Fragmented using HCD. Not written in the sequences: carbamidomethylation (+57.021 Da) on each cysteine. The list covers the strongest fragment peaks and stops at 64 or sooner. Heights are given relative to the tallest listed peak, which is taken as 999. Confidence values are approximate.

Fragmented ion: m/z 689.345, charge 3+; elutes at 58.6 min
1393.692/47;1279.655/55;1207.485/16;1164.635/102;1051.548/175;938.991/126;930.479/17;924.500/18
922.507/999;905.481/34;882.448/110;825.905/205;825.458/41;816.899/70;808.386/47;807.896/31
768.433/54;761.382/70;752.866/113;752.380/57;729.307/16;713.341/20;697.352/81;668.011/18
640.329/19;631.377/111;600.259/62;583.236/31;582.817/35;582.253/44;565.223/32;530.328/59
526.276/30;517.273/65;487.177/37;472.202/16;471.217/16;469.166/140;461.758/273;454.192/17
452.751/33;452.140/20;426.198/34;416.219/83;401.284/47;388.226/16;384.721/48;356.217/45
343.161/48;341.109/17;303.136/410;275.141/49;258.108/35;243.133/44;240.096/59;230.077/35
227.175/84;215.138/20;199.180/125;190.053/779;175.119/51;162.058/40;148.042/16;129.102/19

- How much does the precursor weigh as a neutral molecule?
  That works out to 2065.013 Da: (m/z − 1.00728) × 3.

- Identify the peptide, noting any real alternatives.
  1) (+42.01)-M(+15.99)LLEQNDLEPGHTELLR, probability 99%

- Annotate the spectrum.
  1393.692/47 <y12>;1279.655/55 <y11>;1207.485/16 <?>;1164.635/102 <y10>;1051.548/175 <y9>;938.991/126 <y16^2>;930.479/17 <y16-NH3^2>;924.500/18 <?>
922.507/999 <y8>;905.481/34 <y8-NH3>;882.448/110 <y15^2>;825.905/205 <y14^2>;825.458/41 <y7>;816.899/70 <y14-H2O^2>;808.386/47 <?>;807.896/31 <?>
768.433/54 <y6>;761.382/70 <y13^2>;752.866/113 <y13-NH3^2>;752.380/57 <y13-H2O^2>;729.307/16 <?>;713.341/20 <?>;697.352/81 <y12^2>;668.011/18 <precursor-CH4SO^3>
640.329/19 <y11^2>;631.377/111 <y5>;600.259/62 <?>;583.236/31 <?>;582.817/35 <y10^2>;582.253/44 <?>;565.223/32 <?>;530.328/59 <y4>
526.276/30 <y9^2>;517.273/65 <y9-H2O^2>;487.177/37 <internal EQND>;472.202/16 <internal NDLE>;471.217/16 <internal QNDL>;469.166/140 <?>;461.758/273 <y8^2>;454.192/17 <?>
452.751/33 <y8-H2O^2>;452.140/20 <?>;426.198/34 <?>;416.219/83 <b3>;401.284/47 <y3>;388.226/16 <a3>;384.721/48 <y6^2>;356.217/45 <internal LLE>
343.161/48 <internal NDL>;341.109/17 <?>;303.136/410 <b2>;275.141/49 <a2>;258.108/35 <internal EQ>;243.133/44 <internal LE>;240.096/59 <internal EQ-H2O>;230.077/35 <internal ND>
227.175/84 <internal LL>;215.138/20 <internal LE-CO>;199.180/125 <internal LL-CO>;190.053/779 <b1>;175.119/51 <y1>;162.058/40 <a1>;148.042/16 <?>;129.102/19 <?>

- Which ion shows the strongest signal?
  The signal at m/z 922.507 is annotated y8: the last 8 residues (PGHTELLR), charge 1+.

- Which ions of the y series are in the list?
  y1, y3, y4, y5, y6, y7, y8, y9, y10, y11, y12, y13, y14, y15 and y16.

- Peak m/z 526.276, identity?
  m/z 526.276 is labelled y9^2, which refers to the last 9 residues (EPGHTELLR), charge 2+.